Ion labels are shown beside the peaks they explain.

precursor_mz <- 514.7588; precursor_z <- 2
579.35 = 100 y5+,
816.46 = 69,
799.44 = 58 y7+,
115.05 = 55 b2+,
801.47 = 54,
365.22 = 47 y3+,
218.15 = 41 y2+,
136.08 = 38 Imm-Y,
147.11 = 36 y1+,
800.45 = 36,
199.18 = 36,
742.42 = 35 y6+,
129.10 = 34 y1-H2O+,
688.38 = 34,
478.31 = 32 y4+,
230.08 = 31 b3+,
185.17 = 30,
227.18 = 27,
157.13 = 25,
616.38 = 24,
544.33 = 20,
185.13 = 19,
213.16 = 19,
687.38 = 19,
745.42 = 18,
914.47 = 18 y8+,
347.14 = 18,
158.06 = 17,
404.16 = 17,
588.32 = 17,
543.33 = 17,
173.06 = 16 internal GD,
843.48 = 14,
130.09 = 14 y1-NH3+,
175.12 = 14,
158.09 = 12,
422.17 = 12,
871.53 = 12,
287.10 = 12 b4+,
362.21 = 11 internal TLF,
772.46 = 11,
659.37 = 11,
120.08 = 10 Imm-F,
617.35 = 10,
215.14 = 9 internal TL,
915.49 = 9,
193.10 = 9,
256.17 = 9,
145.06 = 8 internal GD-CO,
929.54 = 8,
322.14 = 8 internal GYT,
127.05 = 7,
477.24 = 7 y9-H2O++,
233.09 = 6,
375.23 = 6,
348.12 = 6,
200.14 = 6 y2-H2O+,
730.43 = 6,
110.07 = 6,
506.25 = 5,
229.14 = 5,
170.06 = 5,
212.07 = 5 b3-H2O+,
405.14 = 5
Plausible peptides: {"GGDGYTLFAK": "99%"}
PTMs: none
Calculated monoisotopic mass: 1027.4975 Da
Matched intensity: 47%
Bond coverage: 8 of 9
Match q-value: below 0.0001
Precursor neutral mass: 1027.503 Da
Likely interfering peptide: VLAEAGISIR (2+), giving y1+ 175.12, b2+ 213.16, y3+ 375.23, y6+ 616.38, y7+ 745.42, y8+ 816.46

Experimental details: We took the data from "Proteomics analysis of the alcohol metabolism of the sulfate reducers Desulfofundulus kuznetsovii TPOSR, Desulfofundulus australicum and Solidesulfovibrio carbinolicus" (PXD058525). Experimental condition: material: cells; genotype: wild type; treatment: electron donor: methanol; dose: 20 mM; medium: sulfate basal medium with cobalt and vitamin B12; time: mid-exponential phase. Cleaved with trypsin. Run on Orbitrap Exploris 480, fragmented with HCD.